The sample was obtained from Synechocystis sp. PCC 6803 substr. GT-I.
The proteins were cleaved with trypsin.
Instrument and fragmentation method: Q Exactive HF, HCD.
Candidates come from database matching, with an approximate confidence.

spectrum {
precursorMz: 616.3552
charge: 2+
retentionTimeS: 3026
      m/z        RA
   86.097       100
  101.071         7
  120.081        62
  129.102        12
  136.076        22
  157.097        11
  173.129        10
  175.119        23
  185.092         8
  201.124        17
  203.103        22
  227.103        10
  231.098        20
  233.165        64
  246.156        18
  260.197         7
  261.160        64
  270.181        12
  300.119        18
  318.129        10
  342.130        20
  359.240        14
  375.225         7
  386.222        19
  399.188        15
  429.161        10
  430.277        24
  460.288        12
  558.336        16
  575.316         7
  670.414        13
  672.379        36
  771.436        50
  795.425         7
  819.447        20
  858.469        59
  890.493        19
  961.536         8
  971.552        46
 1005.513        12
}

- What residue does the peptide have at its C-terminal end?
  Arginine, written R.

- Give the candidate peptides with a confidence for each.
  IFISPVDSVVR
Est. probability: 0.99

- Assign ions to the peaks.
  86.097,imm. L/I
261.160,b2
233.165,a2
120.081,imm. F
858.469,y8
771.436,y7
971.552,y9
175.119,y1
386.222,y7(2+)
201.124,int. IS
399.188,int. SPVD
460.288,y4
157.097,int. SP-CO
173.129,int. IS-CO
185.092,int. SP
575.316,y5
Probably mixed in: TESVISPEDAFNQAIAR (3+), giving b2 231.098, y2 246.156, b3 318.129, y3 359.240, y4 430.277, y5 558.336, y6 672.379, y7 819.447, y9 1005.513